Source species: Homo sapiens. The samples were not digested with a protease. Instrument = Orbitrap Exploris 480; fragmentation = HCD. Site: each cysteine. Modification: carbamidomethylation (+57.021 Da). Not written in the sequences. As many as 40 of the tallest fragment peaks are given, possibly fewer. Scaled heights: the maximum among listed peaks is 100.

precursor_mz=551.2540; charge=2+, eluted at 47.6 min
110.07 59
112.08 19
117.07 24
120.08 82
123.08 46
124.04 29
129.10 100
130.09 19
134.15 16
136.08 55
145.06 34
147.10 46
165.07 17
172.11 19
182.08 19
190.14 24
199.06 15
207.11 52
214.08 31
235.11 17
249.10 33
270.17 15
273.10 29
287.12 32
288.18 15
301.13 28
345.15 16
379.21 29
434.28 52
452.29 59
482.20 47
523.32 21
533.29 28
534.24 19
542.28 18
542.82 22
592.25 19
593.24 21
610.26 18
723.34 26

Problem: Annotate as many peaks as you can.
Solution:
y1 +Y	182.08
y2 +Y	345.15
y3 +H	482.20
y4 +Q	610.26
y5 +I	723.34
b2 +GS	145.06
y4-H2O	592.25
y4-NH3	593.24
b3-H2O	214.08
a2	117.07
int(IQH)	379.21
imm(H)	110.07
imm(F)	120.08
imm(Y)	136.08

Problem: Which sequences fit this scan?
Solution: GSSFIQHYY
Confidence in the match: 0.99

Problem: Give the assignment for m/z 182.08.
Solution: mz=182.08; ion=y1; description=the last residue (Y), charge 1+

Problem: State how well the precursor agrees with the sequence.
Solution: Using the theoretical m/z of 551.2536, one obtains an error of +0.7 ppm.

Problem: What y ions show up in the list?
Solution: y1, y2, y3, y4 and y5.

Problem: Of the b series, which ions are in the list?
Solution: b2.